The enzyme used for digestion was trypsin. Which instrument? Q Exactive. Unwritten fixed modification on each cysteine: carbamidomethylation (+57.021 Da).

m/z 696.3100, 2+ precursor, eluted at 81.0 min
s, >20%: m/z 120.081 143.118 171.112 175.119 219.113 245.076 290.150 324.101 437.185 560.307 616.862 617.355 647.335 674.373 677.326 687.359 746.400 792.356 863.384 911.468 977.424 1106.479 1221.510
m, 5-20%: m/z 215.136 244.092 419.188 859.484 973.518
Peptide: GLDENADEEMLR, probability 99%
Modified residues: none
Share of listed intensity explained: 31%
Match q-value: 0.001
Assigned peaks: a2 143.118, y1 175.119, y6 792.356, y8 977.424, y5 677.326, y10 1221.510, y7 863.384, b2 171.112, y9 1106.479